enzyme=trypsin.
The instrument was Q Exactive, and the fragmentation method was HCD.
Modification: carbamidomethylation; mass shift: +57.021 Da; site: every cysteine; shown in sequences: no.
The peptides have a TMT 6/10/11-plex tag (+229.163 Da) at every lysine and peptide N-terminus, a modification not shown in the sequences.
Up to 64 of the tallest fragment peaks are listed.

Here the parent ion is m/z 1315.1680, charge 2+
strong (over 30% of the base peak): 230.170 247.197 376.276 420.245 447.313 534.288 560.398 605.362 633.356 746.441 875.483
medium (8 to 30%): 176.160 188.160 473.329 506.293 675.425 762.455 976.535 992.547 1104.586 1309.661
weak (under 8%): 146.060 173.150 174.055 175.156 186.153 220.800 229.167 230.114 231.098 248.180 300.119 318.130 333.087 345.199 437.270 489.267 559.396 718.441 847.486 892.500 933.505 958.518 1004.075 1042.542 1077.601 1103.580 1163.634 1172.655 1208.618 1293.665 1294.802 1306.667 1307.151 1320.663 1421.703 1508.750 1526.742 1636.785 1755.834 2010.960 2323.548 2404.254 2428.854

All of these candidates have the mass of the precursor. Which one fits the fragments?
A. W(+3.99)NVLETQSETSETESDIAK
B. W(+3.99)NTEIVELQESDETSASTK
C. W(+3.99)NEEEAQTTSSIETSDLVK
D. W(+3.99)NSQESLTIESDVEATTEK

Answer A: W(+3.99)NVLETQSETSETESDIAK. b and y ions matched: 18 for A, 4 for B, 3 for C and 6 for D.

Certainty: 90%
Identified fragments: 230.114 [int TQ]; 230.170 [whole tag]; 231.098 [int ET]; 300.119 [int SET-H2O]; 318.130 [int SET]; 376.276 [y1]; 420.245 [b1]; 447.313 [y2]; 506.293 [a2]; 534.288 [b2]; 560.398 [y3]; 605.362 [a3]; 633.356 [b3]; 675.425 [y4]; 718.441 [a4]; 746.441 [b4]; 762.455 [y5]; 847.486 [a5]; 875.483 [b5]; 958.518 [b6-H2O]; 976.535 [b6]; 992.547 [y7]; 1103.580 [y8-H2O]; 1104.586 [b7]; 1208.618 [y9]; 1309.661 [y10]; 1320.663 [b9]; 1421.703 [b10]; 1508.750 [b11]; 1636.785 [y13-NH3]